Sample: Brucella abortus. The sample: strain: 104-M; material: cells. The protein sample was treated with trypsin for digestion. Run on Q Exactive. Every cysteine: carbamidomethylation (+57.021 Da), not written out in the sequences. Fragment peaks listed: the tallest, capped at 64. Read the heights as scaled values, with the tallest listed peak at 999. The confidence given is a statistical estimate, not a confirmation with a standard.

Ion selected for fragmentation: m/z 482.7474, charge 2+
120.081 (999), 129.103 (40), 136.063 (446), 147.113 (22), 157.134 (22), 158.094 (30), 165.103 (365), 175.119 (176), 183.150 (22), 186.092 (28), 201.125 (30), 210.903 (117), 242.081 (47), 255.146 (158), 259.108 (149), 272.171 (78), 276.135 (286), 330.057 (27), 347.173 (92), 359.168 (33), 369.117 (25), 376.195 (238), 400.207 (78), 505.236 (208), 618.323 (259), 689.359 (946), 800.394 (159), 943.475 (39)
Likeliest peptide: FQALESGGR
Confidence: confident
Alternative assignments: nothing close
Modifications: none; Monoisotopic mass: 963.4774 Da; Explained intensity: 71%; Bonds covered: 5 of 8; Protein's organism: Brucella abortus; Measured neutral mass: 963.480 Da
Fragment ions: y1 (175.12), y4 (376.20), y5 (505.24), y6 (618.32), y7 (689.36), b2 (276.14), b3 (347.17), y1-NH3 (158.09), y4-NH3 (359.17), y8-NH3 (800.39), y8-H2O 2+ (400.21), b2-NH3 (259.11), imm F (120.08)